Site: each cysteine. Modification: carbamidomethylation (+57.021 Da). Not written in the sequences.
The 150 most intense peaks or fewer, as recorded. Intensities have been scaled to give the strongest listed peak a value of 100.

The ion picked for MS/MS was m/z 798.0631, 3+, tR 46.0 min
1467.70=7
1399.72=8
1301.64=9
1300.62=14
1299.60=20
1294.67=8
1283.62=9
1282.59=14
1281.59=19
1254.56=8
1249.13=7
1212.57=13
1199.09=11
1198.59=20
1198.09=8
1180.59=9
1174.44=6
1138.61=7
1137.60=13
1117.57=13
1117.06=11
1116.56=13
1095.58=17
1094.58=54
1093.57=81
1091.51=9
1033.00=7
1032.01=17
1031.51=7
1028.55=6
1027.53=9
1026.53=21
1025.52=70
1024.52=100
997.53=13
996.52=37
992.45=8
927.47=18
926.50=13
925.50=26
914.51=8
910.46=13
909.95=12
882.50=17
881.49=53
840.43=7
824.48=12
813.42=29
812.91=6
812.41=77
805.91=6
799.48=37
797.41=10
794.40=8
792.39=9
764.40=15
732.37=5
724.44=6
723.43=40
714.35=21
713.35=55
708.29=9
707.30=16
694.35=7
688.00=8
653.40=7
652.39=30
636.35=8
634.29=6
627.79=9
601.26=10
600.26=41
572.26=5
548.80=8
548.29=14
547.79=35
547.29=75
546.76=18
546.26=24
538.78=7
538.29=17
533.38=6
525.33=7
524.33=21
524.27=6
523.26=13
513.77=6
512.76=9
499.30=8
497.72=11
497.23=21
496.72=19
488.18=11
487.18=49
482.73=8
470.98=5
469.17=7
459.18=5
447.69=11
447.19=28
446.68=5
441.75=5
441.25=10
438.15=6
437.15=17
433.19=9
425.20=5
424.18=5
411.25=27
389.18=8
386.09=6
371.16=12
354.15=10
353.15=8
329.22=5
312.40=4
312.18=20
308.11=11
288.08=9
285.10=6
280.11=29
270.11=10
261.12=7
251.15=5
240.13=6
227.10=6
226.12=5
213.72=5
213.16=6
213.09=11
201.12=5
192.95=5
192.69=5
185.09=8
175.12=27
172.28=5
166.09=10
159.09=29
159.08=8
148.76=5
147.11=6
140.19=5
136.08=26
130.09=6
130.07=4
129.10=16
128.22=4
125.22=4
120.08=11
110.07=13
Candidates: no peptide assigned
Precursor neutral mass: 2391.167 Da

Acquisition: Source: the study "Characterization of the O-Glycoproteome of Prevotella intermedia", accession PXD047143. Source species: Prevotella intermedia ATCC 25611 = DSM 20706. Experimental condition: strain: ATCC 25611. The proteins underwent trypsin digestion. Source instrument: Orbitrap Fusion Lumos.